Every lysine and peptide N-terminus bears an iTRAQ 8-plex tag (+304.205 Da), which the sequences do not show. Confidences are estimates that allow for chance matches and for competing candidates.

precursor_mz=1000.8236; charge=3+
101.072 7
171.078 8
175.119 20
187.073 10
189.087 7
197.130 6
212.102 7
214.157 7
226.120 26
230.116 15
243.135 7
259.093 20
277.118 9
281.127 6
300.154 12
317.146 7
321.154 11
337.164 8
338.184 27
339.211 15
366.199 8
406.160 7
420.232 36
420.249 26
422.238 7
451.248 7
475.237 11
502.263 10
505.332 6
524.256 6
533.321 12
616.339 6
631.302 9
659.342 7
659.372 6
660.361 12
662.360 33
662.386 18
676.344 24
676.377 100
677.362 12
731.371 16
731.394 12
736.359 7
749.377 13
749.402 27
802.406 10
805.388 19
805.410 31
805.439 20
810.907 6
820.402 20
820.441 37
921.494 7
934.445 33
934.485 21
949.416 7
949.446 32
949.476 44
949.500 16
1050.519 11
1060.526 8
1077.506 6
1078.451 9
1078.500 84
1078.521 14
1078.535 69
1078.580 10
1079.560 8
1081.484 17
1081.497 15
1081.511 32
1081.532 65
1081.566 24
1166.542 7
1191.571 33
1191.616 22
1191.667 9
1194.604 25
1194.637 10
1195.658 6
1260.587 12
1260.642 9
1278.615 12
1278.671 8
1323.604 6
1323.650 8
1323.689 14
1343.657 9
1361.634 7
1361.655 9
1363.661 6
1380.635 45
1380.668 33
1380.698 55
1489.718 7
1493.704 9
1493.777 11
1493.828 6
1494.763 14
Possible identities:
1. DLESAEELSTQIGELFEEPQIYR (near certain, 99%)
Modified residues: only the fixed ones | Mass error: -14.3 ppm | Explained intensity: 42% | Bond coverage: 19 of 22 | Neutral mass: 2999.449 Da | Order not fixed by the main ion series: T10-Q11, P19-I21
Fragment assignments: immonium Q (101.072); y1+ (175.119); int IGE (300.154); int STQ (317.146); y2-NH3+ (321.154); y2+ (338.184); int FEE (406.160); b1+ (420.232); int PQIY (502.263); a2+ (505.332); b2+ (533.321); y5-NH3+ (659.342); b3+ (662.360); y5+ (676.377); b4-H2O+ (731.394); b4+ (749.402); y13-H2O++ (802.406); y6+ (805.410); b5+ (820.441); y7+ (934.445); b6+ (949.476); a7+ (1050.519); b7-H2O+ (1060.526); b7+ (1078.521); y8+ (1081.532); b8+ (1191.616); y9+ (1194.604); b9-H2O+ (1260.642); b9+ (1278.615); y10+ (1323.650); b10-H2O+ (1361.655); y11-NH3+ (1363.661); y11+ (1380.668); b11-H2O+ (1489.718); y12+ (1493.777)

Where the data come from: The material is from Arachis hypogaea. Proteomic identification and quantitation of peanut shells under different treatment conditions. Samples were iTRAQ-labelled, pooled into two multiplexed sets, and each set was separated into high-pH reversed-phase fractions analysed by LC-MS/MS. Experimental condition: run type: fraction series; material: shell; extract: high-pH reversed-phase peptide fraction; itraq channels: mixed treatment conditions. Enzyme used for proteolysis: trypsin. Data acquired on TripleTOF 5600.